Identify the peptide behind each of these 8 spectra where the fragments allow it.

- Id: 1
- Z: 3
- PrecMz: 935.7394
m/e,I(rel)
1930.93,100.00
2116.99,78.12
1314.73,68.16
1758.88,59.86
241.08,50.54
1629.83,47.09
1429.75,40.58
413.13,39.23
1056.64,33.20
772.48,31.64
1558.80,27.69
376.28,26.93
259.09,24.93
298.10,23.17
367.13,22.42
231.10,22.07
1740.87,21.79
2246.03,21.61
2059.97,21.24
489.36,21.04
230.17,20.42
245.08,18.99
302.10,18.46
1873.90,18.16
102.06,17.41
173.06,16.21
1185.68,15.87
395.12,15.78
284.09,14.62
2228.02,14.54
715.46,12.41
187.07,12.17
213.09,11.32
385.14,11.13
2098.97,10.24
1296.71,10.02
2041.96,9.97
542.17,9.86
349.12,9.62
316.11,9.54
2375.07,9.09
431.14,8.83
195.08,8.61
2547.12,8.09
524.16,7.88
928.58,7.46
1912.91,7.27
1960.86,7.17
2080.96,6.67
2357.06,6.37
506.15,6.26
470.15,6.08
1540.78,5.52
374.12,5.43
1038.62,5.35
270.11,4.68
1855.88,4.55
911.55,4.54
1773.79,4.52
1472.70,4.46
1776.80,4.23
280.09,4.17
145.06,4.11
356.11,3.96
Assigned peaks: 376.28 y1 +K(tmt), 489.36 y2 +L, 715.46 y4 +PE, 772.48 y5 +G, 928.58 y6 +R, 1056.64 y7 +Q, 1185.68 y8 +E, 1314.73 y9 +E, 1429.75 y10 +D, 1558.80 y11 +E, 1629.83 y12 +A, 1758.88 y13 +E, 1873.90 y14 +D, 1930.93 y15 +G, 2059.97 y16 +E, 2116.99 y17 +G, 2246.03 y18 +E, 2375.07 y19 +E, 2547.12 y21 +GD, 259.09 b2 +EE, 316.11 b3 +G, 431.14 b4 +D, 911.55 y6-NH3, 1296.71 y9-H2O, 1540.78 y11-H2O, 1740.87 y13-H2O, 1855.88 y14-H2O, 1912.91 y15-H2O, 2041.96 y16-H2O, 2098.97 y17-H2O, 2228.02 y18-H2O, 2357.06 y19-H2O, 241.08 b2-H2O, 298.10 b3-H2O, 413.13 b4-H2O, 542.17 b5-H2O, 102.06 a1, 231.10 a2, 145.06 internal-GD-CO, 173.06 internal-GD, 187.07 internal-EG, 245.08 internal-DE, 284.09 internal-EGD-H2O, 302.10 internal-EGD, 356.11 internal-DEE-H2O, 374.12 internal-DEE, 230.17 cleaved tag
Best match: EEGDEEGEGDEAEDEEQRGPELK(tmt)
Confidence in the match: 0.99
Error: +0.6 ppm; Matched intensity: 88%; Source protein: Transcription elongation factor SPT6 (SUPT6H, Q7KZ85); Order not shown by the fragments: P20-E21

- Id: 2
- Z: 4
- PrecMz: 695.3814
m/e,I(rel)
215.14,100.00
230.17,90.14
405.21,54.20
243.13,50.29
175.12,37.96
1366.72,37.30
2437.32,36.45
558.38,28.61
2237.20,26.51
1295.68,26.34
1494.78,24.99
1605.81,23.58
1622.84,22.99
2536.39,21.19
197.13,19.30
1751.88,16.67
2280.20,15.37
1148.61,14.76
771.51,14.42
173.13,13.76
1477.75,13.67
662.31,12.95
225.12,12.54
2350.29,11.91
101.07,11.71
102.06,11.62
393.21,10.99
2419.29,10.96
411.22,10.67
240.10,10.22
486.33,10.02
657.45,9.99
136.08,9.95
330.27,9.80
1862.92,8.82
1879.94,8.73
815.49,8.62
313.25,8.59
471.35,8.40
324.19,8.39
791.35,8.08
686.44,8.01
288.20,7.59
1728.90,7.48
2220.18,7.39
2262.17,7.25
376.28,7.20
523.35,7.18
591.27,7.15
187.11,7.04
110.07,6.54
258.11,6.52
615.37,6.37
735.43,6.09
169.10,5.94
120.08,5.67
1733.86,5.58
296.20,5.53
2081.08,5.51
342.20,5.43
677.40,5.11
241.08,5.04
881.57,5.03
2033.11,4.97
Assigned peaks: 175.12 y1 +R, 405.21 y3 +TE, 591.27 y5 +AD, 662.31 y6 +A, 791.35 y7 +E, 1148.61 y8 +K(tmt), 1295.68 y9 +F, 1366.72 y10 +A, 1494.78 y11 +Q, 1622.84 y12 +Q, 1751.88 y13 +E, 1879.94 y14 +Q, 2237.20 y15 +K(tmt), 2350.29 y16 +L, 2437.32 y17 +S, 2536.39 y18 +V, 243.13 b2 +EL, 342.20 b3 +V, 1477.75 y11-NH3, 1605.81 y12-NH3, 1733.86 y13-H2O, 1862.92 y14-NH3, 2220.18 y15-NH3, 2419.29 y17-H2O, 225.12 b2-H2O, 324.19 b3-H2O, 411.22 b4-H2O, 881.57 b6-H2O, 102.06 a1, 215.14 a2, 169.10 internal-VS-H2O, 187.11 internal-VS, 240.10 internal-QE-H2O, 258.11 internal-QE, 471.35 internal-LK(tmt), 486.33 internal-K(tmt)Q, 558.38 internal-SLK(tmt), 615.37 internal-K(tmt)QE, 657.45 internal-VSLK(tmt), 686.44 internal-SLK(tmt)Q, 101.07 Q immonium, 120.08 F immonium, 230.17 cleaved tag
Best match: ELVSLK(tmt)QEQQAFK(tmt)EAADTER
Confidence in the match: 0.99
Error: -0.0 ppm; Matched intensity: 82%; Source protein: Cytoskeleton-associated protein 4 (CKAP4, Q07065); Order not shown by the fragments: E1-L2, A16-D17, T18-E19

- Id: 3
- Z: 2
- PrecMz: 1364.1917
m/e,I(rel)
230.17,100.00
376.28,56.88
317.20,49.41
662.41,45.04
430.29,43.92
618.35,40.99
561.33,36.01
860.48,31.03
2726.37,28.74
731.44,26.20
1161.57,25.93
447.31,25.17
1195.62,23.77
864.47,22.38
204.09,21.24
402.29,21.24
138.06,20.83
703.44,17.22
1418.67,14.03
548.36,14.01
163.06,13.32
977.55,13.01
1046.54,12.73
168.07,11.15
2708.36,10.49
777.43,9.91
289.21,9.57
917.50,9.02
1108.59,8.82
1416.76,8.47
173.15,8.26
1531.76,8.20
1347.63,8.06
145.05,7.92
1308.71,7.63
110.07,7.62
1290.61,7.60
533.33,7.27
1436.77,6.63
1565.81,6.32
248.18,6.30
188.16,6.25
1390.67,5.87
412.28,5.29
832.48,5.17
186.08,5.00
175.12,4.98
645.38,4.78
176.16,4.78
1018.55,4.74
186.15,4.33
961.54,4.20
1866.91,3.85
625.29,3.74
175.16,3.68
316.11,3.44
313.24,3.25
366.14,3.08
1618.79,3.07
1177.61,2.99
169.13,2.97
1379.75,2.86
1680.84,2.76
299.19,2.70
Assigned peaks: 376.28 y1 +K(tmt), 447.31 y2 +A, 548.36 y3 +T, 662.41 y4 +N, 777.43 y5 +D, 864.47 y6 +S, 977.55 y7 +L, 1108.59 y8 +M, 1195.62 y9 +S, 1308.71 y10 +I, 1379.75 y11 +A, 1436.77 y12 +G, 1565.81 y13 +E, 1680.84 y14 +D, 1866.91 y16 +GE, 317.20 b1 +(tmt)-S, 430.29 b2 +I, 561.33 b3 +M, 618.35 b4 +G, 731.44 b5 +L, 860.48 b6 +E, 917.50 b7 +G, 1046.54 b8 +E, 1161.57 b9 +D, 1290.61 b10 +E, 1347.63 b11 +G, 1418.67 b12 +A, 1531.76 b13 +I, 1618.79 b14 +S, 645.38 y4-NH3, 1177.61 y9-H2O, 412.28 b2-H2O, 289.21 a1, 402.29 a2, 533.33 a3, 703.44 a5, 832.48 a6, 1018.55 a8, 1390.67 a12, 2726.37 precursor, 316.11 internal-EGE, 230.17 cleaved tag
Best match: (tmt)-SIMGLEGEDEGAISMLSDNTAK(tmt) as its M+1 isotope
Confidence in the match: 0.99
Matched intensity: 83%; Source protein: Sec1 family domain-containing protein 1 (SCFD1, Q8WVM8); Order not shown by the fragments: none

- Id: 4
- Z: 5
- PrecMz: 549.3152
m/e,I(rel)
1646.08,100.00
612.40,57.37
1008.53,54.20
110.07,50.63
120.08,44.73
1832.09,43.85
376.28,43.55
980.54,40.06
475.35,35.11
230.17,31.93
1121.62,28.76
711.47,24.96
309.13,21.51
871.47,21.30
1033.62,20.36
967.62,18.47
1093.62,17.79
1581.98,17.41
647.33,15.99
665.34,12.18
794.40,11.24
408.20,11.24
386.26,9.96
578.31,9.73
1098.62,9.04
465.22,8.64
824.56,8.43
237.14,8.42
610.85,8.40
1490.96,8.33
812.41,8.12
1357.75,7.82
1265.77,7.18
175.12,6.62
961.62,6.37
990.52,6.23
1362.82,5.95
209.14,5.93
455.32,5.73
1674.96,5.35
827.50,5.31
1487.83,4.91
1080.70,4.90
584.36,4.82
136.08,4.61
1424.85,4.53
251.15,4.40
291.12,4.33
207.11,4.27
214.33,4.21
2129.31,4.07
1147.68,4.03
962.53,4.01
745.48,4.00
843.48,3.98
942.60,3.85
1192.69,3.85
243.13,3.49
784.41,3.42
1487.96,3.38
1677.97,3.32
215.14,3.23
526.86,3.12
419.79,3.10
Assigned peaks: 376.28 y1 +K(tmt), 475.35 y2 +V, 612.40 y3 +H, 711.47 y4 +V, 824.56 y5 +L, 961.62 y6 +H, 1147.68 y8 +GE, 1832.09 y12, 309.13 b3 +NGH, 408.20 b4 +V, 465.22 b5 +G, 578.31 b6 +I, 665.34 b7 +S, 812.41 b8 +F, 1008.53 b10 +VP, 291.12 b3-H2O, 647.33 b7-H2O, 794.40 b8-H2O, 990.52 b10-H2O, 784.41 a8, 980.54 a10, 209.14 internal-HV-CO, 237.14 internal-HV, 251.15 internal-HL, 455.32 internal-PK(tmt), 584.36 internal-PK(tmt)E, 871.47 internal-PK(tmt)ETGE, 110.07 H immonium, 120.08 F immonium, 230.17 cleaved tag
Best match: NGHVGISFVPK(tmt)ETGEHLVHVK(tmt)
Confidence in the match: 0.99
Error: +0.5 ppm; Matched intensity: 64%; Source protein: Filamin-A (FLNA, P21333); Order not shown by the fragments: N1-H3, K11-T13, G14-E15

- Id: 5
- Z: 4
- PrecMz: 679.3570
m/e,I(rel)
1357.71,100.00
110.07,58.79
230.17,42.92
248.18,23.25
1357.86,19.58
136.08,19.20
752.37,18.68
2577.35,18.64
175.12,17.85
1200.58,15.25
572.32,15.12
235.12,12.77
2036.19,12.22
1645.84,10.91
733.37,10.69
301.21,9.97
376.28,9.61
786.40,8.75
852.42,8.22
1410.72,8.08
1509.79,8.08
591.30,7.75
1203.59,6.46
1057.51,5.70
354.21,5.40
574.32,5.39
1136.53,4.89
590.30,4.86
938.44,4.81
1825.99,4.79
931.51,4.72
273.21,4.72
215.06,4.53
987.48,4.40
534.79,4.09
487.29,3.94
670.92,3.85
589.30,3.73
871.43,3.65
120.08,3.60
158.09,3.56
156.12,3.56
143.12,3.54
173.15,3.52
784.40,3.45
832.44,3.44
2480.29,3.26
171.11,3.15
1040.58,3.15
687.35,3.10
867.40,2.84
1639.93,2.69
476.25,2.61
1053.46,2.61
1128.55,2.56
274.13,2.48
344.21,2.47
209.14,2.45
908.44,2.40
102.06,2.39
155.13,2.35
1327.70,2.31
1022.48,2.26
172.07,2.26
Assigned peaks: 175.12 y1 +R, 752.37 y7, 867.40 y8 +N(deam), 938.44 y9 +A, 1053.46 y10 +D, 1410.72 y11 +K(tmt), 1509.79 y12 +V, 534.79 b8++, 158.09 y1-NH3, 852.42 b6-H2O, 476.25 b7-H2O++, 1357.71 precursor++, 110.07 H immonium, 120.08 F immonium, 230.17 cleaved tag
Best match: (tmt)-HPGSFDVVHVK(tmt)DAN(deam)GNSFATR
Confidence in the match: 0.90
Error: +0.4 ppm; Matched intensity: 47%; Order not shown by the fragments: H1-V8, G15-T20

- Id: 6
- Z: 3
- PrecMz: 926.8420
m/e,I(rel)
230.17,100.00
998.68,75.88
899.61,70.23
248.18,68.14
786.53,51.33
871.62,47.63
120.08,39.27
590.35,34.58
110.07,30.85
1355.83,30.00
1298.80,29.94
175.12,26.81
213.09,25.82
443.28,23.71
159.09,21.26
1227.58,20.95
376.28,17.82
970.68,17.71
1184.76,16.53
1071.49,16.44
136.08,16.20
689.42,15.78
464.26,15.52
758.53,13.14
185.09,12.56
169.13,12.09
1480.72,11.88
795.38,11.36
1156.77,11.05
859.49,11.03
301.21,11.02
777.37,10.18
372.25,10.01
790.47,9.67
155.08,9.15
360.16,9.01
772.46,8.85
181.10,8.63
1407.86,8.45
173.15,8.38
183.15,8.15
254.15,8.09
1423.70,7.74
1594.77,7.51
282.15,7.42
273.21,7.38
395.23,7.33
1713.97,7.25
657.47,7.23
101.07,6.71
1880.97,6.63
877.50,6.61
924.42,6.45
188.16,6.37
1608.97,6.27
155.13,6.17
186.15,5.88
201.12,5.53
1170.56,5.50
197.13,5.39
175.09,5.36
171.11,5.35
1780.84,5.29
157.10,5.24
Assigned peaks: 175.12 y1 +R, 464.26 y4 +AFA, 795.38 y6 +W(ox)E, 924.42 y7 +E, 1071.49 y8 +F, 1170.56 y9 +V, 1227.58 y10 +G, 1423.70 y12 +PV, 1480.72 y13 +G, 1594.77 y14 +N, 1780.84 y15 +W, 301.21 b1 +(tmt)-A, 786.53 b3 +K(tmt)Q, 899.61 b4 +I, 998.68 b5 +V, 1184.76 b6 +W, 1298.80 b7 +N, 1355.83 b8 +G, 1608.97 b11 +PVG, 777.37 y6-H2O, 273.21 a1, 758.53 a3, 871.62 a4, 970.68 a5, 1156.77 a6, 155.08 internal-GP, 157.10 internal-VG, 169.13 internal-PV-CO, 197.13 internal-PV, 254.15 internal-GPV, 101.07 Q immonium, 120.08 F immonium, 159.09 W immonium, 230.17 cleaved tag
Best match: (tmt)-AK(tmt)QIVWNGPVGVFEW(ox)EAFAR
Confidence in the match: 0.75
Lower-ranked matches: something else - 0.25

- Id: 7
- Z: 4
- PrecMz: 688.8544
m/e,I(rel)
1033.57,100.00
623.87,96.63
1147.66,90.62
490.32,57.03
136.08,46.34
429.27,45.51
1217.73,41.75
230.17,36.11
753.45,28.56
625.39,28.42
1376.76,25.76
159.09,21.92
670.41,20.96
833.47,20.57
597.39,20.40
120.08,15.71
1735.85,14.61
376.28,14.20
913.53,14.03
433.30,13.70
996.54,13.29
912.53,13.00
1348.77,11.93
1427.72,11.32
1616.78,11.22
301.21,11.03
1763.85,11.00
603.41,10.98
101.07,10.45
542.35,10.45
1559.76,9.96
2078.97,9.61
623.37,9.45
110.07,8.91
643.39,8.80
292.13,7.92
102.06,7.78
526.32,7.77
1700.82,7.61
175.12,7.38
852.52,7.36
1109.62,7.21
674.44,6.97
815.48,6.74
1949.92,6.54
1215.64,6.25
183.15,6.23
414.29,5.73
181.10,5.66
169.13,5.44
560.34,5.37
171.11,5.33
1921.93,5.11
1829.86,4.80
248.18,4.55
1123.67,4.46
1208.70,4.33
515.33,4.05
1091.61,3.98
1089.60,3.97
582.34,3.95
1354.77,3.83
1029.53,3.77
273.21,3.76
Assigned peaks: 376.28 y1 +K(tmt), 433.30 y2 +G, 490.32 y3 +G, 603.41 y4 +L, 674.44 y5 +A, 1700.82 y14, 1829.86 y15 +E, 301.21 b1 +(tmt)-A, 429.27 b2 +Q, 526.32 b3 +P, 625.39 b4 +V, 753.45 b5 +Q, 852.52 b6 +V, 1109.62 b9 +AEG, 1559.76 b13, 1616.78 b14 +G, 1763.85 b15 +F, 1949.92 b16 +W, 2078.97 b17 +E, 1091.61 b9-H2O, 273.21 a1, 597.39 a4, 1735.85 a15, 1921.93 a16, 101.07 Q immonium, 102.06 E immonium, 120.08 F immonium, 159.09 W immonium, 230.17 cleaved tag
Best match: (tmt)-AQPVQVAEGSEPDGFWEALGGK(tmt) with a sodium ion in place of a proton (+21.982 Da) (unlocalised)
Confidence in the match: 0.90
Source protein: Gelsolin (GSN, P06396)

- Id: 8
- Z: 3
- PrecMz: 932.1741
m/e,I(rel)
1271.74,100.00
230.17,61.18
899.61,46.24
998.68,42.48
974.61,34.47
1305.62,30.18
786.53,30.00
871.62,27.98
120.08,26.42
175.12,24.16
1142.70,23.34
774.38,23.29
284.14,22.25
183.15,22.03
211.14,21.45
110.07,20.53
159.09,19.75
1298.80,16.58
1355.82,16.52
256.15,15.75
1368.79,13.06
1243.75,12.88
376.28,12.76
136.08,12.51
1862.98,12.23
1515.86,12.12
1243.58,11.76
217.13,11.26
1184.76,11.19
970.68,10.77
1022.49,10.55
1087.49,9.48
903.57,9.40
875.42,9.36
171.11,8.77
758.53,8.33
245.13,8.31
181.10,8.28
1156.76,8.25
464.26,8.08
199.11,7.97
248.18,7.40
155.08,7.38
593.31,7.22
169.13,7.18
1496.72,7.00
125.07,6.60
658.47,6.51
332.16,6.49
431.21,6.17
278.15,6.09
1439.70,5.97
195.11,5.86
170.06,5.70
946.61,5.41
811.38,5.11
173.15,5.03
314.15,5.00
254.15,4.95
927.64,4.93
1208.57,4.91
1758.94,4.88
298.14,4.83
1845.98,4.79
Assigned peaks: 175.12 y1 +R, 464.26 y4 +AFA, 593.31 y5 +E, 811.38 y6 +W(diox), 1087.49 y8 +FE, 1243.58 y10 +GV, 1439.70 y12 +PV, 1496.72 y13 +G, 658.47 b2 +(tmt)-AK(tmt), 786.53 b3 +Q, 899.61 b4 +I, 998.68 b5 +V, 1184.76 b6 +W, 1298.80 b7 +N, 1355.82 b8 +G, 758.53 a3, 871.62 a4, 970.68 a5, 1156.76 a6, 254.15 internal-GPV, 120.08 F immonium, 159.09 W immonium, 230.17 cleaved tag
Best match: (tmt)-AK(tmt)QIVWNGPVGVFEW(diox)EAFAR
Confidence in the match: 0.90
Error: -0.1 ppm; Matched intensity: 43%; Source protein: Phosphoglycerate kinase 1 (PGK1, P00558); Order not shown by the fragments: A1-K2, P9-V10, G11-V12, F13-E14, A17-A19

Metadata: The sample under study is from Homo sapiens. Peptides were generated by digestion with trypsin. The mass spectrometer was Q Exactive HF-X. Processing: isotope clusters collapsed and converted to charge 1; other peaks left as measured.